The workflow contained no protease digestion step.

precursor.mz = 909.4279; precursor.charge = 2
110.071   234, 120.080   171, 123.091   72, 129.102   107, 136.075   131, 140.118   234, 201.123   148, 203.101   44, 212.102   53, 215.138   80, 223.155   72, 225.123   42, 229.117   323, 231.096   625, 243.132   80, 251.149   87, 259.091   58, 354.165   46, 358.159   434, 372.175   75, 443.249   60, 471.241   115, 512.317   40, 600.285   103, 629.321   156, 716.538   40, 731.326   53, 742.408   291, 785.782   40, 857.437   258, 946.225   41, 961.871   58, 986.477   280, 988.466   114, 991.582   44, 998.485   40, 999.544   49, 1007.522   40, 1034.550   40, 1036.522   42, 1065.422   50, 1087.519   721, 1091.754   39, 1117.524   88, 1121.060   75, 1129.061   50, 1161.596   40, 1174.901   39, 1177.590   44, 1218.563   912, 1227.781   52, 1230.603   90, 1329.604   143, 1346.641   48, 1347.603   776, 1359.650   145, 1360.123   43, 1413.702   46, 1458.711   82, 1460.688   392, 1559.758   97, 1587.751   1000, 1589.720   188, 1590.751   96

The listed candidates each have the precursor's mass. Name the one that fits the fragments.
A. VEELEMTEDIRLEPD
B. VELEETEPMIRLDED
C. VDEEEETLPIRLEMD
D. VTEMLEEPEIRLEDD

A
In terms of matched b and y ions, the counts are 17 for A, 8 for B, 0 for C and 2 for D.

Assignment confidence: confident
Peak identities: 1587.751 (b(13)); 1218.563 (y(10)); 1347.603 (y(11)); 1087.519 (y(9)); 231.096 (y(2)); 358.159 (b(3)); 1460.688 (y(12)); 229.117 (b(2)); 742.408 (y(6)); 986.477 (y(8)); 857.437 (y(7)); 1589.720 (y(13)); 629.321 (y(5)); 201.123 (a(2)); 1329.604 (y(11)-H2O); 471.241 (b(4)); 600.285 (b(5)); 1559.758 (a(13)); 1458.711 (b(12)); 215.138 (internal EL-CO); 243.132 (internal EL); 372.175 (internal EEL); 443.249 (a(4)); 259.091 (internal EE); 731.326 (b(6)); 354.165 (internal EEL-H2O); 225.123 (internal EL-H2O); 512.317 (internal IRLE)